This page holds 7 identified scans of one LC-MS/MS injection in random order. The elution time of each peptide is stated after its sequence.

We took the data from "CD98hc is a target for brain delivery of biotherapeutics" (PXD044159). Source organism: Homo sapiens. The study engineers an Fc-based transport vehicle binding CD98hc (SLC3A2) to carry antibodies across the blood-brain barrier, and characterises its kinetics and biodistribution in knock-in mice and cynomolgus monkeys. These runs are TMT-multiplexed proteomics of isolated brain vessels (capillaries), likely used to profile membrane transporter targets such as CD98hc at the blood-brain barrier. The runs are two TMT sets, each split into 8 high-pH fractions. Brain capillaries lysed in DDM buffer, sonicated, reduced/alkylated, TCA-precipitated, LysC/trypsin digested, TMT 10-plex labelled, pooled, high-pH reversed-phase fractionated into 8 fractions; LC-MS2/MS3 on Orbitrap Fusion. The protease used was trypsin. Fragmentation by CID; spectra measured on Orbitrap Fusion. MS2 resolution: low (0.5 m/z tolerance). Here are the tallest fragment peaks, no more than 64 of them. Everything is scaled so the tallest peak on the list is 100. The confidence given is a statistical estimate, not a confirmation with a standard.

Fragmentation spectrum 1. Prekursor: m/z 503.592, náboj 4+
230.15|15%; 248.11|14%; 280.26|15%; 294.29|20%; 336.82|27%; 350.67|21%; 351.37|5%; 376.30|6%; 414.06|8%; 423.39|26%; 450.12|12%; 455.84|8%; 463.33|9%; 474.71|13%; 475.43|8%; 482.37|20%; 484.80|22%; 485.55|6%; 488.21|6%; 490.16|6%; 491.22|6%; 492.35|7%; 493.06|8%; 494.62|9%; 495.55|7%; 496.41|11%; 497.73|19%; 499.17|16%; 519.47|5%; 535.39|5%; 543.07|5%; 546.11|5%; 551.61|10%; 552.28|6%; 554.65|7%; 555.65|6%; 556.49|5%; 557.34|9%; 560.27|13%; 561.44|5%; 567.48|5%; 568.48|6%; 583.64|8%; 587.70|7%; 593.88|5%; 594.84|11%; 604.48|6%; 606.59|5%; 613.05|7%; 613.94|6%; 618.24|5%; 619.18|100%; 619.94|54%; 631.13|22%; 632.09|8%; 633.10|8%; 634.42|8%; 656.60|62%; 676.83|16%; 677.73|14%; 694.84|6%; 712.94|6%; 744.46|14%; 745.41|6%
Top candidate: [TMT6plex]-K[TMT6plex]IPLK[TMT6plex]PSPSK[TMT6plex]
Estimated probability: 98%
Peak annotations: b1++ = 294.29, y1 = 376.30, y2 = 463.33, precursor-H2O++++ = 499.17, y6++ = 551.61, y3 = 560.27, y3 M+1 = 561.44, b5++ = 634.42, y8++ = 656.60, y9++ = 712.94, y5 = 744.46, y5 M+1 = 745.41
Elution time: 64.9 minutes

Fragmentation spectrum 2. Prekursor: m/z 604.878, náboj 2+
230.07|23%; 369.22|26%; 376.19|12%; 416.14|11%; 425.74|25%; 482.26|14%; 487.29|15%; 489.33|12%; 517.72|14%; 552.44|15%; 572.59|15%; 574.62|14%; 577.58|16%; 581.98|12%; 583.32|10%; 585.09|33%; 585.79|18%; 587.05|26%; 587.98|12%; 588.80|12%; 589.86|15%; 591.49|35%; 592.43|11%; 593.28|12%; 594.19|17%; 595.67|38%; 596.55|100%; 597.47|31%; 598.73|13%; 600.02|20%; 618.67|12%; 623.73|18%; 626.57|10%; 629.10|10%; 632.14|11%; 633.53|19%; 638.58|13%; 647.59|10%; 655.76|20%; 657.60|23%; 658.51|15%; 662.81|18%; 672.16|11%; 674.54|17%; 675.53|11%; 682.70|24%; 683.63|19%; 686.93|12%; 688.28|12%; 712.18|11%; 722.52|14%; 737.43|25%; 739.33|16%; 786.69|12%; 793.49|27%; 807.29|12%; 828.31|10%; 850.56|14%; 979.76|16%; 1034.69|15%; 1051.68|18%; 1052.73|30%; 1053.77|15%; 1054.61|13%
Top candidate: [TMT6plex]-WALHILAR
Estimated probability: 99%
Peak annotations: b1 = 416.14, b2 = 487.29, precursor-H2O++ = 595.67, y6 = 722.52, b4 = 737.43, y7 = 793.49, b5 = 850.56, b7 = 1034.69
Elution time: 98.7 minutes

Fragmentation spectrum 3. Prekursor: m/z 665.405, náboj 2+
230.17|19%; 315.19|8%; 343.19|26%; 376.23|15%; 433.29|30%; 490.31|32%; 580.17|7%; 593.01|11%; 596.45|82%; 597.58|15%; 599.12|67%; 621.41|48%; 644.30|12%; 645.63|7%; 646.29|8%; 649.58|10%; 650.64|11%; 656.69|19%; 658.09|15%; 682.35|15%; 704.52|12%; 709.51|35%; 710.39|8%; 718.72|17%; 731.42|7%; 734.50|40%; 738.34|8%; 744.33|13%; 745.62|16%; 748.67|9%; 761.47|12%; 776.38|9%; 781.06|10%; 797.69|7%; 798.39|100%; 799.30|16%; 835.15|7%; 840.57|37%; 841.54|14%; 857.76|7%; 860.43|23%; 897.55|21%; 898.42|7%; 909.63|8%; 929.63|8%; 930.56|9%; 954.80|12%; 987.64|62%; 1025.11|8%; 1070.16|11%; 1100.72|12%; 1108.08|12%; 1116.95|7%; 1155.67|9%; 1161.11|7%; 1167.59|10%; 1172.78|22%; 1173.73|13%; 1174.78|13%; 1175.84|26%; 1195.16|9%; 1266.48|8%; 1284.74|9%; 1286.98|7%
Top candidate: [TMT6plex]-LFMIYGK[TMT6plex]
Estimated probability: 99%
Peak annotations: a1 = 315.19, b1 = 343.19, y1 = 376.23, y2 = 433.29, b2 = 490.31, y3 = 596.45, y3 M+1 = 597.58, b3 = 621.41, precursor-H2O++ = 656.69, y4 = 709.51, y4 M+1 = 710.39, b4 = 734.50, y5 = 840.57, y5 M+1 = 841.54, b5 = 897.55, b5 M+1 = 898.42, y6 = 987.64
Elution time: 137.3 minutes

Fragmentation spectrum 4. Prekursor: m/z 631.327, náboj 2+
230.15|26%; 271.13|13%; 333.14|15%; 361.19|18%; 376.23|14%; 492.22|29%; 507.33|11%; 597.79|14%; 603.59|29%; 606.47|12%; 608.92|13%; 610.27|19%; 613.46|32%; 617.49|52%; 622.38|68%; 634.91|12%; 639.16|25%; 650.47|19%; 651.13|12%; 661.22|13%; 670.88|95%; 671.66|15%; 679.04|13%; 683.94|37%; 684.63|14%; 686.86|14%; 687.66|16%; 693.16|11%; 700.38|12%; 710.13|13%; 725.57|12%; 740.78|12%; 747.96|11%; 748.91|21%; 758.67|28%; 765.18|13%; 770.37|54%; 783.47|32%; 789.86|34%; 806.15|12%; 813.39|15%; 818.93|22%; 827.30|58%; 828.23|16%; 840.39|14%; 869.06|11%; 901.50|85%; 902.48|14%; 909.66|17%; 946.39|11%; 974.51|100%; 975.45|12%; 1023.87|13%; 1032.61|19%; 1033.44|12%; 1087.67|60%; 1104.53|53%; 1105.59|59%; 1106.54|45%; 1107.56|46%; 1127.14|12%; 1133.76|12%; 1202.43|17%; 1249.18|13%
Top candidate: [TMT6plex]-MMFMGFIR
Estimated probability: 99%
Peak annotations: y2-NH3 = 271.13, a1 = 333.14, b1 = 361.19, b2 or y4 = 492.22, precursor-H2O++ = 622.38, b3 = 639.16, y6 = 770.37, b5 = 827.30, b5 M+1 = 828.23, y7 = 901.50, y7 M+1 = 902.48, a6 = 946.39, b6 = 974.51, b6 M+1 = 975.45
Elution time: 157.9 minutes

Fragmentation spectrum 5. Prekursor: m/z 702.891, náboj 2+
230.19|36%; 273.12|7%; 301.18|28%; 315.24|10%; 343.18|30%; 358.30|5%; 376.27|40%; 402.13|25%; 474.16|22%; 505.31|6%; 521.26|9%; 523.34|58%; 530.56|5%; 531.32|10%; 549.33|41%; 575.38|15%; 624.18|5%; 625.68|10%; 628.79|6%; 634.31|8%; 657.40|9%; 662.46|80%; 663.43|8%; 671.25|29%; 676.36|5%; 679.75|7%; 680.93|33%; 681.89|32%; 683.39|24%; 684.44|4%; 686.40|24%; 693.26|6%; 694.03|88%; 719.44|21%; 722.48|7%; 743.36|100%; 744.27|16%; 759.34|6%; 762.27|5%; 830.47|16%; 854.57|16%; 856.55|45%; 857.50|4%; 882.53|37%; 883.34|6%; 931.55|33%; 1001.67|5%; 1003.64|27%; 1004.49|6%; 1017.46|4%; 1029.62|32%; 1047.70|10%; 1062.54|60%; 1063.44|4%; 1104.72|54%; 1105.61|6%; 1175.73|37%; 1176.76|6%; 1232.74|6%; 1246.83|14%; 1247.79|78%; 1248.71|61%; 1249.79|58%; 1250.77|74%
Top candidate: [TMT6plex]-IMTFC[Carbamidomethyl]FK[TMT6plex]
Estimated probability: 99%
Peak annotations: a1 = 315.24, b1 = 343.18, y1-H2O = 358.30, y1 = 376.27, b2 = 474.16, y2-H2O = 505.31, y2 = 523.34, b3 = 575.38, y3 = 683.39, y3 M+1 = 684.44, precursor-H2O++ = 694.03, b4 = 722.48, y4 = 830.47, b5 = 882.53, b5 M+1 = 883.34, y5 = 931.55, b6 = 1029.62, y6 = 1062.54, y6 M+1 = 1063.44
Elution time: 134.1 minutes

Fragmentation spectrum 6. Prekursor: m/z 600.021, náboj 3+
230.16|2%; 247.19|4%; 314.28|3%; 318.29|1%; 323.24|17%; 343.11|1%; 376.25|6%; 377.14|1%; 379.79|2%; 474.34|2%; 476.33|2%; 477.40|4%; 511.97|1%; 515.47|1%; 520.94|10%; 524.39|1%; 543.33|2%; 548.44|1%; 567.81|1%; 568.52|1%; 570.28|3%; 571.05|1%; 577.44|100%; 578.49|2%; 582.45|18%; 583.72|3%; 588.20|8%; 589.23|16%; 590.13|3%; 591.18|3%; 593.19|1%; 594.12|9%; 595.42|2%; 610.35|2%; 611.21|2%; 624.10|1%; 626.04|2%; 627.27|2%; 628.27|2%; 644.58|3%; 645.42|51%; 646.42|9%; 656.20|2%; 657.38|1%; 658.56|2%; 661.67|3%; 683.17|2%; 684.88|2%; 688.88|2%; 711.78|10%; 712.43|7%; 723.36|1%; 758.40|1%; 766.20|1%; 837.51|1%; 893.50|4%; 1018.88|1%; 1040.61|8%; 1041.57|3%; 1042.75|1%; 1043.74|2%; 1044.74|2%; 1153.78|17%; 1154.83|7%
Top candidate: [TMT6plex]-TVTTGGFFIPATK[TMT6plex]
Estimated probability: 99%
Peak annotations: y4++ = 323.24, y1 = 376.25, y1 M+1 = 377.14, y5++ = 379.79, y2 = 477.40, b8++ = 520.94, b9++ = 577.44, y9++ = 583.72, precursor-H2O+++ = 594.12, y4 = 645.42, y4 M+1 = 646.42, b12++ = 711.78, b7 = 893.50, b8 = 1040.61, b8 M+1 = 1041.57, b9 = 1153.78, b9 M+1 = 1154.83
Elution time: 128.1 minutes

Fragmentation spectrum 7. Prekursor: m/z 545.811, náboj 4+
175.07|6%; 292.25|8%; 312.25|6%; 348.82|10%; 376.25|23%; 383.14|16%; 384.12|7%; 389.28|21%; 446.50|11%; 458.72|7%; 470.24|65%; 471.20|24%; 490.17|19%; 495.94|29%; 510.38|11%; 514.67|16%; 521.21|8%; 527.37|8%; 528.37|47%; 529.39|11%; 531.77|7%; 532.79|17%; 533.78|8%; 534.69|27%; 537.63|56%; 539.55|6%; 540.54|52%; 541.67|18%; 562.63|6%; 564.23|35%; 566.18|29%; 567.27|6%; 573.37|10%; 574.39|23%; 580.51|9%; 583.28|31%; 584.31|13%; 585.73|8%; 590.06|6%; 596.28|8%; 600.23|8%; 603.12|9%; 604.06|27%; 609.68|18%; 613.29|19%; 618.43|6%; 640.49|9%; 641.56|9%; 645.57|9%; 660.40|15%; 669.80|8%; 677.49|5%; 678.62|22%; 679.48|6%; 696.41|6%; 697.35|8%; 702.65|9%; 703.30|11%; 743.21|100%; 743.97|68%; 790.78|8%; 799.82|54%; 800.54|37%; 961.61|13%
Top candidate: [TMT6plex]-LLALHNVSFMELLSAHR
Estimated probability: 99%
Peak annotations: y1 = 175.07, y5++ = 292.25, y2 = 312.25, y6++ = 348.82, y3 = 383.14, b5++ = 389.28, b6++ = 446.50, y4 = 470.24, y4 M+1 = 471.20, b7++ = 495.94, b3 = 527.37, b8++ = 539.55, y5 = 583.28, y5 M+1 = 584.31, y10++ = 596.28, b9-H2O++ = 604.06, b9++ or y16+++ = 613.29, b4 = 640.49, y11++ = 645.57, b10++ = 678.62, y6 = 696.41, y12++ = 702.65, b11++ = 743.21, b12++ = 799.82
Elution time: 160.6 minutes